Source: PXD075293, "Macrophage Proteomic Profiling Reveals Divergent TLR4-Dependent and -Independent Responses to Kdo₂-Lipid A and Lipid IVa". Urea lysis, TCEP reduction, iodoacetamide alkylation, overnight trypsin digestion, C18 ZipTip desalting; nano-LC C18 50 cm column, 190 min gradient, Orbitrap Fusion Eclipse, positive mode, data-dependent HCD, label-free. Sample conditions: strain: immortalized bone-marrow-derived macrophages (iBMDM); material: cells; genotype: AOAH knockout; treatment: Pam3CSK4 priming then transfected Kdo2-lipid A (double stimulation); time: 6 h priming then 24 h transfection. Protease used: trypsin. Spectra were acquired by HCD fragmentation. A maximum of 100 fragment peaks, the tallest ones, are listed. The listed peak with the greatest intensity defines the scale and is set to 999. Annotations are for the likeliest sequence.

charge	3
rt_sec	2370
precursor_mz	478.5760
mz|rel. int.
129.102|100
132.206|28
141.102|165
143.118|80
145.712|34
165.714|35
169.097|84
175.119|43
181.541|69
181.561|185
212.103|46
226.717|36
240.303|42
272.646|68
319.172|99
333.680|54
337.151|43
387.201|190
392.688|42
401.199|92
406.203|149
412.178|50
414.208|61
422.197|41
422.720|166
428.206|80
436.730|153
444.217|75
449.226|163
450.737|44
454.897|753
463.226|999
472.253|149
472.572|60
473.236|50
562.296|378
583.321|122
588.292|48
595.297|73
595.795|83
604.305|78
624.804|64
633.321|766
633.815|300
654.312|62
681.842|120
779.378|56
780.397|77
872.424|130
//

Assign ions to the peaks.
{"175.12": "y1 +R", "319.17": "y3 +GS", "406.20": "y4 +S", "463.23": "y5 +G", "562.30": "y6 +V", "633.32": "y7 +A", "780.40": "y8 +F", "681.84": "y13++", "454.90": "y13+++", "169.10": "b2 +AP", "412.18": "b4 +NE", "654.31": "b6 +NK", "401.20": "b7++ +F", "872.42": "b8 +A", "272.65": "y6-H2O++", "624.80": "y12-NH3++", "392.69": "b7-NH3++", "428.21": "b8-NH3++", "141.10": "a2", "472.57": "parent-H2O+++", "212.10": "int PN"}

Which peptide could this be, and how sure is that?
APNENKFAVGSGSR
Confidence in the match: 0.99